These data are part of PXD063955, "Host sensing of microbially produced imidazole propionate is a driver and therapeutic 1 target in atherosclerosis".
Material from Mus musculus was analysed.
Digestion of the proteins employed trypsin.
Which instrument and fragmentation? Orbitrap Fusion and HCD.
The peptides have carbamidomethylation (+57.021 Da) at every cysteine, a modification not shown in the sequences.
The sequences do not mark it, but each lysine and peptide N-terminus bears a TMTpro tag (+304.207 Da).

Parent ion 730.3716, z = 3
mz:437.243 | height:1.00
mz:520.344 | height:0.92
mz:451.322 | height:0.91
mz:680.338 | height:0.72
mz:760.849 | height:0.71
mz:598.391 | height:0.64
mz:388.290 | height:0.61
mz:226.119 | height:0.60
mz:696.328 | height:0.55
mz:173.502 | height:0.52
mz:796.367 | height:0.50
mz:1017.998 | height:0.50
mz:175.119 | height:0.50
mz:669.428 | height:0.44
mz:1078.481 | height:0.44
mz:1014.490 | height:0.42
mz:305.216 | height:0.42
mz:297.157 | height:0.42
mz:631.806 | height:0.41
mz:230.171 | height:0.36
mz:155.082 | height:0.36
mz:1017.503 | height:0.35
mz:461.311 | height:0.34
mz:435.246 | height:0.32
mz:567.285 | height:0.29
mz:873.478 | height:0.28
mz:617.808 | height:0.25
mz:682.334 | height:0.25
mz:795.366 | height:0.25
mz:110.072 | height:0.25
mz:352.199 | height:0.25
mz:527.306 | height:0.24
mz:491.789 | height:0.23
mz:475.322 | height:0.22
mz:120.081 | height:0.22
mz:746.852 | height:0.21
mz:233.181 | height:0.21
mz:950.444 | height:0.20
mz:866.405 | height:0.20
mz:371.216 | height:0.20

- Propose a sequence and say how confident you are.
  RPAEDMEEEQ(deam)AFK
Probability correct: 99%
Alternative assignments: n/a

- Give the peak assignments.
  451.322 = y1 | 598.391 = y2 | 669.428 = y3 | 873.478 = b5 | 437.243 = b5(2+) | 567.285 = b7(2+) | 631.806 = b8(2+) | 696.328 = b9(2+) | 760.849 = b10(2+) | 796.367 = b11(2+) | 371.216 = b4-NH3(2+) | 120.081 = immonium F | 305.216 = whole tag

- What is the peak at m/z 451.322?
  The identity of the m/z 451.322 peak is y1: the last residue (K), charge 1+.

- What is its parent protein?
  Heterogeneous nuclear ribonucleoprotein K (Hnrnpk, P61979), residues 22 to 34.

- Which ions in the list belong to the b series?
  b5, b7, b8, b9, b10 and b11.

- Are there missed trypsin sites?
  It has none.